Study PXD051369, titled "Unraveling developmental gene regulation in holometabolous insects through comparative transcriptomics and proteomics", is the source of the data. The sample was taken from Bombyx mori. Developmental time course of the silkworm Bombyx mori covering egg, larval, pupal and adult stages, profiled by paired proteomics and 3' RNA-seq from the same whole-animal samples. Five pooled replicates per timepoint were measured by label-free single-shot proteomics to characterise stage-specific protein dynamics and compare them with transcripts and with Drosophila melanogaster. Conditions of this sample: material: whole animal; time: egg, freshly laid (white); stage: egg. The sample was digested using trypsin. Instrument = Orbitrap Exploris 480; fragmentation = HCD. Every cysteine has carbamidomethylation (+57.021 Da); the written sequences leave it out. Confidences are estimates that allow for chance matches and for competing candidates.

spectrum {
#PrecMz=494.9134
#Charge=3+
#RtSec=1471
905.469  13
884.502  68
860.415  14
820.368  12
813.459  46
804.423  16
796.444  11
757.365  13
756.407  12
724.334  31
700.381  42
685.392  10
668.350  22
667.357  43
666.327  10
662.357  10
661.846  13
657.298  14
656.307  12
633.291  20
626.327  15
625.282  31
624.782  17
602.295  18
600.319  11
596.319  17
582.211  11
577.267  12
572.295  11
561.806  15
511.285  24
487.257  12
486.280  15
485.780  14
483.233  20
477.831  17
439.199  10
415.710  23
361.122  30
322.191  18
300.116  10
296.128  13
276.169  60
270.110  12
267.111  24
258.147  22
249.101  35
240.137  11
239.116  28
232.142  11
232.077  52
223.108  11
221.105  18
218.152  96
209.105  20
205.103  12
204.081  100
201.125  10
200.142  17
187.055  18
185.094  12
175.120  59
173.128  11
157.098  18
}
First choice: CAETHALGRPGDAK
Conf.: near certain, 99%
Formula: C60H99N21O21S | Calculated mass: 1481.7045 Da | Precursor error: +9.3 ppm | Intensity explained: 48% | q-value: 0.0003 | Protein's organism: Bombyx mori | Order not fixed by the main ion series: G8-R9, P10-D12, A13-K14
Marked peaks: y2-18 = 200.142, y2-17 = 201.125, a2 = 204.081, HA internal = 209.105, y2 = 218.152, TH-18 internal = 221.105, b2 = 232.077, TH internal = 239.116, PGD internal = 270.110, b5^2 = 300.116, HAL internal = 322.191, b3 = 361.122, AETH internal = 439.199, y5 = 487.257, y10^2 = 511.285, y11^2 = 561.806, b12-17^2 = 624.782, y12^2 = 626.327, b12^2 = 633.291, y13^2 = 661.846, y7 = 700.381, y8-17 = 796.444, y8 = 813.459, y9 = 884.502